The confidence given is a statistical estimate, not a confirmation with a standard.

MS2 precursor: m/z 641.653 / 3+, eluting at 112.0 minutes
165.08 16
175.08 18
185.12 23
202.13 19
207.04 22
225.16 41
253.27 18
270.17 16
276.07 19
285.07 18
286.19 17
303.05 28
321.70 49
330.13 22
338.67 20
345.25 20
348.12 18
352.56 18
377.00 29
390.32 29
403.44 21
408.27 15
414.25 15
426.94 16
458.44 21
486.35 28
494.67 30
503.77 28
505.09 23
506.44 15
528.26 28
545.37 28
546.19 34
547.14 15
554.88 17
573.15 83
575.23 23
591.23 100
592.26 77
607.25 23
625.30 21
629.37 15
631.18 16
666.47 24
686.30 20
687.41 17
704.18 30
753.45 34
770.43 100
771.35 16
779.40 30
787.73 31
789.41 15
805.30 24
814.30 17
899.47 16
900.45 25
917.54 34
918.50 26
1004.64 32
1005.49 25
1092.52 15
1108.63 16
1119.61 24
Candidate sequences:
1. C(nem)FNTLTNSFQPSLLGR (near certain)
PTMs: N-ethylmaleimide on C1 | Chemical formula: C85H131N23O26S | Calculated mass: 1921.9356 Da | Share of listed intensity explained: 44% | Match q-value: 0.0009 | Species: Homo sapiens
Fragment assignments:
ion	m/z
y1	175.08
y6++	321.70
y3	345.25
a2	348.12
y4	458.44
b8-H2O++	494.67
b8++	503.77
y5	545.37
b4-H2O	573.15
b4	591.23
b5-H2O	686.30
b5	704.18
y7-NH3	753.45
y7	770.43
y7 isotope	771.35
b6	805.30
y8-NH3	900.45
y8	917.54
y8 isotope	918.50
y9	1004.64
y9 isotope	1005.49

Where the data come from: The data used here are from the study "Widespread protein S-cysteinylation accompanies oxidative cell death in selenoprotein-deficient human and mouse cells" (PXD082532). Species listed for the study: Homo sapiens and Mus musculus. The sample: extract: in-gel tryptic digest. Digestion enzyme: trypsin. Mass spectrometer: Orbitrap Fusion Lumos. Fragmentation method: HCD. Low-resolution MS/MS; allow 0.5 m/z on fragment masses.